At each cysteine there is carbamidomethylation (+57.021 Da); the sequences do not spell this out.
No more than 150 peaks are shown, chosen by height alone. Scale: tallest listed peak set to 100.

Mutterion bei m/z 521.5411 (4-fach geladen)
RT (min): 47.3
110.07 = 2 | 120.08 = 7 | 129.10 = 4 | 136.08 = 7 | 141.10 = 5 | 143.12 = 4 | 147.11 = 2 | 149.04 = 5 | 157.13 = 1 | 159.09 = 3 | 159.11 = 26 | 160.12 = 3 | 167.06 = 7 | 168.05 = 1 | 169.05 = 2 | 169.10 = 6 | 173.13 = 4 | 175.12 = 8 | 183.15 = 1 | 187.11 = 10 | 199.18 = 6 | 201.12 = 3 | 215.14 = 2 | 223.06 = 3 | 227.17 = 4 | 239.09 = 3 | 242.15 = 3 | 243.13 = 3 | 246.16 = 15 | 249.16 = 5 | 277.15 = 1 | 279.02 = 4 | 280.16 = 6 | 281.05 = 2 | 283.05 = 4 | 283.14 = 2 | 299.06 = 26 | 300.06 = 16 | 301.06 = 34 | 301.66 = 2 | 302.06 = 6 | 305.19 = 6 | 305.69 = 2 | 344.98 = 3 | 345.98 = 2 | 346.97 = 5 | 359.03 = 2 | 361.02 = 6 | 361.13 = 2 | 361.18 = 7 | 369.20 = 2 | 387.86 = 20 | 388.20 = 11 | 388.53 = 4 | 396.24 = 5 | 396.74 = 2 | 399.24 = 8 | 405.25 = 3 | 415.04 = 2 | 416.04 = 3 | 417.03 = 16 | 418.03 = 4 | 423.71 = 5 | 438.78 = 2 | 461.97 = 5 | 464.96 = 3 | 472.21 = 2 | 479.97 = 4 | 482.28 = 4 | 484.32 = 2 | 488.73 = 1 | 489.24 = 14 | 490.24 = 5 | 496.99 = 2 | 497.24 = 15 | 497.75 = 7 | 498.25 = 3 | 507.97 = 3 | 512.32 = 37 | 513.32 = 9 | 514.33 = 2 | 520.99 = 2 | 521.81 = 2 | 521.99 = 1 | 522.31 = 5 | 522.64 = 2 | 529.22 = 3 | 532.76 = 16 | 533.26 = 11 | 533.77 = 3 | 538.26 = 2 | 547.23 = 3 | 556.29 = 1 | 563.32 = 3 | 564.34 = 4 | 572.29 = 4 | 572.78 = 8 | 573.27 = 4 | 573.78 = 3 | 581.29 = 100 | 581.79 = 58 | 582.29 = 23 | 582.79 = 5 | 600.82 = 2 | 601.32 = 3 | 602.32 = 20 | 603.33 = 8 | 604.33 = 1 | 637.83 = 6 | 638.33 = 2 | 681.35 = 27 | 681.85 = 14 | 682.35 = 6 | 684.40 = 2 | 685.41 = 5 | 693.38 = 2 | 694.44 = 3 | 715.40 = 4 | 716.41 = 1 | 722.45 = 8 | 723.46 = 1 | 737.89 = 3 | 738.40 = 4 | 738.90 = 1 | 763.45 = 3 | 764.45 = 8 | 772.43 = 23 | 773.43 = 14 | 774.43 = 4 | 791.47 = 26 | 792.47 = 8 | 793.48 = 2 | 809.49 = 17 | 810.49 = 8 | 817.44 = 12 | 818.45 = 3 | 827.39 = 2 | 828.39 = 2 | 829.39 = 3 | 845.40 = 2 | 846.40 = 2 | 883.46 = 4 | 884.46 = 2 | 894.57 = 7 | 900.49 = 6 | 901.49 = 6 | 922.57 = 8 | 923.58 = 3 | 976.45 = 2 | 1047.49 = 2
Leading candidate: RIELPLSLPAFGSEQNRR, secure, 99%
Mods: none; Backbone bonds with an ion: 10 of 17; Source protein: ATP-dependent RNA helicase homolog DQX1 (DQX1, Q8TE96); Protein positions: 572-589; Taxon: Homo sapiens; Precursor neutral mass: 2082.135 Da
Fragment assignments:
175.12 → y1
423.71 → y7(2+)
497.24 → y8(2+)
532.76 → y9(2+)
581.29 → y10(2+)
387.86 → y10(3+)
637.83 → y11(2+)
681.35 → y12(2+)
737.89 → y13(2+)
399.24 → b3
512.32 → b4
305.19 → b5(2+)
722.45 → b6
809.49 → b7
405.25 → b7(2+)
922.57 → b8
556.29 → y4-17
829.39 → y7-17
976.45 → y8-17
488.73 → y8-17(2+)
1047.49 → y9-17
572.29 → y10-18(2+)
572.78 → y10-17(2+)
791.47 → b7-18
396.24 → b7-18(2+)
484.32 → a4
894.57 → a8
141.10 → int PA-28
169.10 → int PA
173.13 → int LS-28
201.12 → int LS
215.14 → int IE-28
243.13 → int IE
120.08 → immonium F
305.69 → b5(2+) M+1
388.20 → y10(3+) M+1
388.53 → y10(3+) M+2
396.74 → b7-18(2+) M+1
497.75 → y8(2+) M+1
498.25 → y8(2+) M+2
513.32 → b4 M+1
514.33 → b4 M+2
533.26 → y9(2+) M+1
533.77 → y9(2+) M+2
573.27 → y10-17(2+) M+1
581.79 → y10(2+) M+1
582.29 → y10(2+) M+2
582.79 → y10(2+) M+3
638.33 → y11(2+) M+1
681.85 → y12(2+) M+1
682.35 → y12(2+) M+2
723.46 → b6 M+1
738.40 → y13(2+) M+1
738.90 → y13(2+) M+2
792.47 → b7-18 M+1
793.48 → b7-18 M+2
810.49 → b7 M+1
923.58 → b8 M+1
Probable second peptide in the scan: SVASDSLQGLLQDAR, 3+, precursor 520.60. Ions: b2 187.11, y2 246.16, y3 361.18, y4 489.24, b6 547.23, y5 602.32, y7 772.43, b9 845.40, y8 900.49

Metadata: Taxon: Homo sapiens. Precursor fragmentation: HCD.